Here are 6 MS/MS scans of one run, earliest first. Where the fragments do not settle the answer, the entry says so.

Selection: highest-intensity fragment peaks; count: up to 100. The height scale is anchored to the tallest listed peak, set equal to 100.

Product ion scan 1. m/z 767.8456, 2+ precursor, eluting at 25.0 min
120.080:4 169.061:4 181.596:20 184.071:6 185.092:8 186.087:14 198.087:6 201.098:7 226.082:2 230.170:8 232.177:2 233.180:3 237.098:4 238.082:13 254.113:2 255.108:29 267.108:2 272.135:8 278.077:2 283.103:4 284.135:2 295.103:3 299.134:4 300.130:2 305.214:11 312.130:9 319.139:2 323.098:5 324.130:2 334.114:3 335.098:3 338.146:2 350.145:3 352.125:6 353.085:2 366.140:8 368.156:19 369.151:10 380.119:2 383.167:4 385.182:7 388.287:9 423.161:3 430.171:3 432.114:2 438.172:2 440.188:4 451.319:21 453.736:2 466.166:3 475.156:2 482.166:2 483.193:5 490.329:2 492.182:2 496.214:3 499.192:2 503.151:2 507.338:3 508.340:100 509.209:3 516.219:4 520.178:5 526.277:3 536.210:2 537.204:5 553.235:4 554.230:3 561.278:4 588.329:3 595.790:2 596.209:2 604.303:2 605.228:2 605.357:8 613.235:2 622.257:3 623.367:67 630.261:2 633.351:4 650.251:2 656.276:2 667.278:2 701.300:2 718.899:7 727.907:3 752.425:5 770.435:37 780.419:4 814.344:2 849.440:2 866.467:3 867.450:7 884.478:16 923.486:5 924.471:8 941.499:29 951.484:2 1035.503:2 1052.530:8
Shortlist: {"[+42.0106]-AANS[+79.9663]QGNFDGK[+304.2071]": "99%"}
Share of listed intensity explained: 56%
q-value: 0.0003
Measured neutral mass: 1533.677 Da
Peak identities:
120.080	immonium F
185.092	b2
186.087	internal AN
299.134	b3
300.130	internal QGN
305.214	tag ion
319.139	internal GNF
353.085	internal ANS[+79.9663]
368.156	b4-H3PO4
451.319	y1
490.329	y2-H2O
496.214	b5-H3PO4
508.340	y2
526.277	y7-H2O++
553.235	b6-H3PO4
605.357	y3-H2O
623.367	y3
667.278	b7-H3PO4
752.425	y4-H2O
770.435	y4
814.344	b8-H3PO4
866.467	y5-H2O
867.450	y5-NH3
884.478	y5
923.486	y6-H2O
924.471	y6-NH3
941.499	y6
1052.530	y7-NH3

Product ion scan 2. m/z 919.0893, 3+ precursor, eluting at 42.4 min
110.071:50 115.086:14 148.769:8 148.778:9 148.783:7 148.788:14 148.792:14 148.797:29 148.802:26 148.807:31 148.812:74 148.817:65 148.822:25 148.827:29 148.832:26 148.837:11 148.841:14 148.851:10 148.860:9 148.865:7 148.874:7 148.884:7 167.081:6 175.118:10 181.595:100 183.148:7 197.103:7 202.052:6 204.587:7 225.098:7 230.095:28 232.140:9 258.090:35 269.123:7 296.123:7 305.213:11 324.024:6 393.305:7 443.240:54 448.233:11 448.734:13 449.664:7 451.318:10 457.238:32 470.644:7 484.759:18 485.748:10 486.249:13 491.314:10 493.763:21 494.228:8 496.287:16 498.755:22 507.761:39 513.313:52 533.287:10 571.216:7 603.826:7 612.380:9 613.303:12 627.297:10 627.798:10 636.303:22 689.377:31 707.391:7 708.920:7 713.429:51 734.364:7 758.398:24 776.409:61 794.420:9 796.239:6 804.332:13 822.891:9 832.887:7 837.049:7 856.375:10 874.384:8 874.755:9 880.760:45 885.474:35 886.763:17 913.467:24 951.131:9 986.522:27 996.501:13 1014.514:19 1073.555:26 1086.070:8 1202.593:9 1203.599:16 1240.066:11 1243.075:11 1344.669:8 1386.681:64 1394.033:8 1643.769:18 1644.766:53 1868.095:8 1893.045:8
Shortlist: {"[+304.2071]-SVS[+79.9663]ESHTPC[+57.0215]PSESTGDTVPLQR": "50%", "[+304.2071]-SVSES[+79.9663]HTPC[+57.0215]PSESTGDTVPLQR": "45%"}
The site of the modification is ambiguous.
Measured neutral mass: 2754.246 Da
Peak identities (first sequence):
110.071	immonium H
175.118	y1
305.213	tag ion
443.240	y8++
457.238	b6-H3PO4++
484.759	y9-H2O++
491.314	b2
493.763	y9++
496.287	y4-NH3
507.761	b7-H3PO4++
513.313	y4
571.216	internal PC[+57.0215]PSE
612.380	y5
636.303	b9-H3PO4++
689.377	b4-H3PO4
713.429	y6
776.409	b5-H3PO4
856.375	b5-H2O
874.384	b5
885.474	y8
913.467	b6-H3PO4
986.522	y9
1014.514	b7-H3PO4
1073.555	y10
1202.593	y11
1386.681	y13
1643.769	y15

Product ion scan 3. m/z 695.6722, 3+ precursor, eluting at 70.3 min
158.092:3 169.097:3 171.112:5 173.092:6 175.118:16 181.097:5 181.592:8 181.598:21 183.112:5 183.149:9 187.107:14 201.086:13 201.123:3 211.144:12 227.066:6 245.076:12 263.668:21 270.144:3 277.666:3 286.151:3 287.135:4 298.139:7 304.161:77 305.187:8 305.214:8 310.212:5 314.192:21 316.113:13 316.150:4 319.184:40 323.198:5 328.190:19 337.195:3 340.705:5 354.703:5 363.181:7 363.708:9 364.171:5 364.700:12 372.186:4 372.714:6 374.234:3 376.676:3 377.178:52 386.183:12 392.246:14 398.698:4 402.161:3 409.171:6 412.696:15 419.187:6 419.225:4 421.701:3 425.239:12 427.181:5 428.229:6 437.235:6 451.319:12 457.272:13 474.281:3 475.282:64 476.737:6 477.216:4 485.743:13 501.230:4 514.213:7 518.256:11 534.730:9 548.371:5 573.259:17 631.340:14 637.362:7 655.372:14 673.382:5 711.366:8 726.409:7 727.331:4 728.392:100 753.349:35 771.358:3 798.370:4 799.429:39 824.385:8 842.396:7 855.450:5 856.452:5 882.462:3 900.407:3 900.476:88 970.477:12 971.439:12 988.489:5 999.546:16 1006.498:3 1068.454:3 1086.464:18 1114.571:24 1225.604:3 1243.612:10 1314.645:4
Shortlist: {"[+304.2071]-ST[+79.9663]PTAEDVTAPLVDER": "98%"}
Share of listed intensity explained: 62%
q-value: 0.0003
Measured neutral mass: 2083.995 Da
Peak identities:
158.092	y1-NH3
169.097	internal AP
173.092	internal TA
175.118	y1
183.112	internal VT-H2O
183.149	internal PL-CO
201.086	internal AE
201.123	internal VT
211.144	internal PL
227.066	internal ED-H2O
245.076	internal ED
270.144	internal PTA
286.151	y2-H2O
287.135	y2-NH3
298.139	internal DVT-H2O
304.161	y2
305.214	tag ion
310.212	internal PLV
316.113	internal AED
316.150	internal DVT
364.700	y6++
392.246	b1
402.161	y3-NH3
419.187	y3
425.239	internal PLVD
475.282	b2-H3PO4
501.230	y4-NH3
514.213	internal PTAED
518.256	y4
573.259	b2
631.340	y5
673.382	b4-H3PO4
711.366	y6-NH3
728.392	y6
753.349	b4-H2O
771.358	b4
799.429	y7
824.385	b5-H2O
842.396	b5
882.462	y8-H2O
900.476	y8
971.439	b6
988.489	b7-H3PO4
999.546	y9
1068.454	b7-H2O
1086.464	b7
1114.571	y10
1225.604	y11-H2O
1243.612	y11
1314.645	y12

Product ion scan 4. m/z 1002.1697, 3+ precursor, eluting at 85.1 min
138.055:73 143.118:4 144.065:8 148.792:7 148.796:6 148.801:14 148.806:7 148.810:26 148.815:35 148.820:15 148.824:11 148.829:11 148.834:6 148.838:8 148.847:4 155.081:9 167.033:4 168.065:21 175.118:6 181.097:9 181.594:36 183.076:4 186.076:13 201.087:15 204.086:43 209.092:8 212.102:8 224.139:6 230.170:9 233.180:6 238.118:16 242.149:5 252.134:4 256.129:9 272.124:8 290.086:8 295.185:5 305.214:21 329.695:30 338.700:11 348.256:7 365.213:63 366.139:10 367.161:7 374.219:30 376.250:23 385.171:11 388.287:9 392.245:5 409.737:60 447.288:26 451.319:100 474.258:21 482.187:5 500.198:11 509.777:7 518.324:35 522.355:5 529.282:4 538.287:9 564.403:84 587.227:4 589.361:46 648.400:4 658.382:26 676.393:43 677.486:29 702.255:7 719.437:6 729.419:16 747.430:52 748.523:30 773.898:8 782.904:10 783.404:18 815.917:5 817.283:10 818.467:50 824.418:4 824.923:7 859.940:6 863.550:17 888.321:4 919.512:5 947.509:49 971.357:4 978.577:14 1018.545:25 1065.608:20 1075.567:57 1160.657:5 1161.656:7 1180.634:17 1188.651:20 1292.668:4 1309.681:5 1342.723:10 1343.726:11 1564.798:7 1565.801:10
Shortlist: {"[+304.2071]-AAAASAAEAGIAT[+79.9663]PGTEDSDDALLK[+304.2071]": "98%"}
Share of listed intensity explained: 58%
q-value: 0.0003
Measured neutral mass: 3003.487 Da
Peak identities:
155.081	internal PG
183.076	internal AE-H2O
201.087	internal AE
238.118	internal PGT-H2O
242.149	internal AGI
256.129	internal PGT
272.124	internal AAE
305.214	tag ion
348.256	a1
366.139	internal IAT[+79.9663]
376.250	b1
385.171	internal PGTE
447.288	b2
451.319	y1
500.198	internal PGTED
518.324	b3
564.403	y2
587.227	internal PGTEDS
589.361	b4
648.400	a5
658.382	b5-H2O
676.393	b5
677.486	y3
719.437	a6
729.419	b6-H2O
747.430	b6
748.523	y4
773.898	y12-H2O++
782.904	y12++
783.404	y12++ M+1
818.467	b7
824.418	y13-H3PO4++
824.923	y13-H3PO4++ M+1
859.940	y14-H3PO4++
863.550	y5
919.512	a8
947.509	b8
978.577	y6
1018.545	b9
1065.608	y7
1075.567	b10
1160.657	a11
1180.634	y8
1188.651	b11
1309.681	y9
1342.723	b13-H3PO4
1343.726	b13-H3PO4 M+1
1564.798	y12
1565.801	y12 M+1

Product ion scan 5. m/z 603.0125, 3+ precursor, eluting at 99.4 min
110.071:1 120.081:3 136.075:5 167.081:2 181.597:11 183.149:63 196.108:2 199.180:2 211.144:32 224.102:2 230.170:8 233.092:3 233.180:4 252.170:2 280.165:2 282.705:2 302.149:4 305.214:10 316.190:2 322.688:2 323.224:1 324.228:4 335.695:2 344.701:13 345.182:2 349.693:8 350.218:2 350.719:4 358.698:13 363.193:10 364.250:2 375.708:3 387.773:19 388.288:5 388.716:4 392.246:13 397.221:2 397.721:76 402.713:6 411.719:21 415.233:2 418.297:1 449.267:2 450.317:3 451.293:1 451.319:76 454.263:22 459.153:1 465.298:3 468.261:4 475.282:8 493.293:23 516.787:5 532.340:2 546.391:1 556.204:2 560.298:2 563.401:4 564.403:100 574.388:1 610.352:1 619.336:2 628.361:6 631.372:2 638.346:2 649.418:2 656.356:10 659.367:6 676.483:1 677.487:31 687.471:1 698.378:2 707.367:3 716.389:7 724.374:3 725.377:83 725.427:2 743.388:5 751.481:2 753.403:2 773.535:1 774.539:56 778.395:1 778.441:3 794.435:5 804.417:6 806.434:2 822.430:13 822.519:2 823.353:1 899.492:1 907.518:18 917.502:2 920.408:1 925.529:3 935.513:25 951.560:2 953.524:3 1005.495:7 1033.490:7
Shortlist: {"[+304.2071]-STYS[+79.9663]PLPLLK[+304.2071]": "99%"}
Share of listed intensity explained: 63%
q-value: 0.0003
Measured neutral mass: 1806.016 Da
Peak identities:
136.075	immonium Y
183.149	internal PL-CO
211.144	internal PL
282.705	y2++
305.214	tag ion
324.228	internal LPL
364.250	a1
387.773	y4++
392.246	b1
451.319	y1
465.298	a2
475.282	b2-H2O
493.293	b2
546.391	y2-H2O
564.403	y2
628.361	a3
638.346	b3-H2O
656.356	b3
677.487	y3
725.377	b4-H3PO4
774.539	y4
822.430	b5-H3PO4
823.353	b4
920.408	b5
935.513	b6-H3PO4
1005.495	a6
1033.490	b6

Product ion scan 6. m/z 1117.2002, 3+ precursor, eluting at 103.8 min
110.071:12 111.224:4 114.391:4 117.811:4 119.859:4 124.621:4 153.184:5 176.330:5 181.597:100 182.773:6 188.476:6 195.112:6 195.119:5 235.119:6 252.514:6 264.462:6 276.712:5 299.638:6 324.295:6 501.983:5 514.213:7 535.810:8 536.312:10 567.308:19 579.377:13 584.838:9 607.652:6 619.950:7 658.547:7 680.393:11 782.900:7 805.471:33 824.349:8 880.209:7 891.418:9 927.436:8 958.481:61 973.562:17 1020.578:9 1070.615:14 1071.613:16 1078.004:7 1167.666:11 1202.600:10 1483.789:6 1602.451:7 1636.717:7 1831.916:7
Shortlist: {"[+304.2071]-FDIYDPFHPTDEAYS[+79.9663]PPPAPEQK[+304.2071]": "80%", "[+304.2071]-FDIYDPFHPTDEAY[+79.9663]SPPPAPEQK[+304.2071]": "5%"}
The site of the modification is ambiguous.
Measured neutral mass: 3348.579 Da
Peak identities (first sequence):
110.071	immonium H
514.213	internal PTDEA
535.810	y7++
567.308	b2
579.377	y2
680.393	b3
805.471	y4
891.418	b12++
958.481	b5
973.562	y6
1070.615	y7
1071.613	y7 M+1
1167.666	y8
1202.600	b7

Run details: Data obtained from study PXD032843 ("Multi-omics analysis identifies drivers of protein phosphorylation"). Organism(s): Mus musculus. Conditions of this sample: strain: Collaborative Cross strains (mixed in multiplex); material: heart; treatment: fasted 6 hours; extract: Fe-NTA phosphopeptide enrichment; multiplexed samples: male and female mice of 58 Collaborative Cross strains plus pooled reference. Digestion was done with trypsin. The fragmentation method was HCD.